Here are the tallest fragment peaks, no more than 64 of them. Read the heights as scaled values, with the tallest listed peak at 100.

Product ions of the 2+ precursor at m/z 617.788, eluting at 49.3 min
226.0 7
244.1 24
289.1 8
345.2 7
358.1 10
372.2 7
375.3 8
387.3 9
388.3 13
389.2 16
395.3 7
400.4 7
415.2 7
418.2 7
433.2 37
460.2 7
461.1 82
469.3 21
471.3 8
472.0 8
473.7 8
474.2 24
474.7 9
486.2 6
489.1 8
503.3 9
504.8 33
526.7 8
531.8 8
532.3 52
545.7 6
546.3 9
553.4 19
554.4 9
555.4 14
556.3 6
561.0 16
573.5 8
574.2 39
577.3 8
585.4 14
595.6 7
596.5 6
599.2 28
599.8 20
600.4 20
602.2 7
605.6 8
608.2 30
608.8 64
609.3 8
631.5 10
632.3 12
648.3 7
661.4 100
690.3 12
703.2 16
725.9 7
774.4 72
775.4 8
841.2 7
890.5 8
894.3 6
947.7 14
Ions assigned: 244.1 = y2 +PK, 372.2 = y3 +K, 532.3 = y4 +C[Carbamidomethyl], 661.4 = y5 +E, 774.4 = y6 +L, 469.3 = y7^2 +Y, 504.8 = y8^2 +A, 461.1 = b4, 574.2 = b5 +L, 703.2 = b6 +E, 433.2 = a4, 546.3 = a5, 608.8 = parent-H2O^2, 775.4 = y6+i
Putative peptide: [Gln->pyro-Glu]-QDAYLEC[Carbamidomethyl]KPK - secure
Modified residues: cyclisation to pyroglutamate on the N-terminus and carbamidomethylation on C7
Chemical formula: C54H83N13O18S
Monoisotopic mass: 1233.5700 Da
Explained intensity: 52%
Organism: Prymnesium parvum
Precursor neutral mass: 1233.561 Da
Order taken from the database: Q1-D2, P9-K10

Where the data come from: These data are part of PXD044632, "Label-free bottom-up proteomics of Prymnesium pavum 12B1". Sample: Prymnesium parvum. The proteins underwent trypsin digestion. The instrument was Orbitrap Fusion, and the fragmentation method was CID. Expect fragment mass errors of up to 0.5 m/z.